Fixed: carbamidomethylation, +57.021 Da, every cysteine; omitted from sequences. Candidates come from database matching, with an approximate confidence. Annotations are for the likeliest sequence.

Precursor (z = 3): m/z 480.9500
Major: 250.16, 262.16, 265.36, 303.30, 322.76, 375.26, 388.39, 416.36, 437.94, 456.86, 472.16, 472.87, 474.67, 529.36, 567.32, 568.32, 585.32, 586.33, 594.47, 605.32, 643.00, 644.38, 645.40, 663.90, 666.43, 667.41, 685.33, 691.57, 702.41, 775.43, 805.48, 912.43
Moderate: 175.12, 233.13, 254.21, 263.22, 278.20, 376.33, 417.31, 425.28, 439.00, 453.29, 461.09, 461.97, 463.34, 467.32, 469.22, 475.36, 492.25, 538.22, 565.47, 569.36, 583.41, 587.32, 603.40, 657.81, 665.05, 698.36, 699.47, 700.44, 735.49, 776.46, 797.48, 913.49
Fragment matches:
y1 +R 175.12
y2 +K 303.30
y3 +L 416.36
y4 +I 529.36
y4++ 265.36
y5 +D 644.38
y5++ 322.76
y6 +M 775.43
y6++ 388.39
y7++ +V 437.94
y10++ +ALE 594.47
y11++ +P 643.00
b2 +RP 254.21
b5 +ALE 567.32
b6 +V 666.43
b7 +M 797.48
b8 +D 912.43
b8++ 456.86
y3 M+1 417.31
b5 M+1 568.32
y5 M+1 645.40
b6 M+1 667.41
y6 M+1 776.46
b8 M+1 913.49
Ranking:
1. RPALEVMDILKR - 99%
Formula: C63H113N19O17S | Precursor mass error: -0.1 ppm | Intensity explained: 51% | Cleavages seen: 9 of 11 | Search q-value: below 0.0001 | Precursor neutral mass: 1439.828 Da | Stretches of unproven order: A3-E5

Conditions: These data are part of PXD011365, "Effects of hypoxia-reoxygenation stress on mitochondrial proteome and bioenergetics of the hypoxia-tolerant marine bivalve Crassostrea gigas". The specimen is from Magallana gigas. The sample: material: gill mitochondria; extract: phosphoprotein-enriched mitochondrial proteins. The peptides come from proteins digested with trypsin. Low-resolution MS/MS; allow 0.5 m/z on fragment masses.